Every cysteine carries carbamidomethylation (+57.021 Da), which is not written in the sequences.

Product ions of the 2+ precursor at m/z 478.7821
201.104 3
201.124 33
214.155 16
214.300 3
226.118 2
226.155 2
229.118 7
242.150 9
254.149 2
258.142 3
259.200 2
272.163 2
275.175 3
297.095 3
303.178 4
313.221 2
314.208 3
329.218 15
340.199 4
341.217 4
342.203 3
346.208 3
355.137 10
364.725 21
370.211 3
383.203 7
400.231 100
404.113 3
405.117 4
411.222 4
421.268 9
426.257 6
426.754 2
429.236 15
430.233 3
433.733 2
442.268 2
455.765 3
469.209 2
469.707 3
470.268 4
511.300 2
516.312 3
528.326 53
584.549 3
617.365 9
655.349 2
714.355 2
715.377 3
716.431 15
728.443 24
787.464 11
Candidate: DLK(lac)KPGAR (fairly confident)
Modifications: lactylation on K3; Formula: C41H73N13O13; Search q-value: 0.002; Order not fixed by the main ion series: G6-R8
Peak identities:
- y3, 303.178
- y4, 400.231
- y5, 528.326
- y6, 728.443
- y6^2+, 364.725
- y7^2+, 421.268
- b2, 229.118
- b3, 429.236
- y4-17, 383.203
- y5-17, 511.300
- b3-18, 411.222
- a2, 201.124
- p-17^2+, 470.268
- internal-PGA, 226.118
- internal-KP, 226.155
- internal-LK(lac), 314.208
- internal-K(lac)K, 329.218

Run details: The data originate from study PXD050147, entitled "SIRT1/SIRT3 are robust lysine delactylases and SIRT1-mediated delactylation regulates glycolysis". organism=Homo sapiens. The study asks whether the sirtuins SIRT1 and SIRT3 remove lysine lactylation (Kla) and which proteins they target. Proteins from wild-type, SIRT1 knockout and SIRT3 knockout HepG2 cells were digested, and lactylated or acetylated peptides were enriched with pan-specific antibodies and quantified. Experimental condition: strain: HepG2; material: cells; health: hepatoblastoma; genotype: SIRT1 knockout; extract: lysine lactylation peptide enrichment (pan anti-Kla). The sample was digested using trypsin. These are HCD spectra acquired on Q Exactive HF.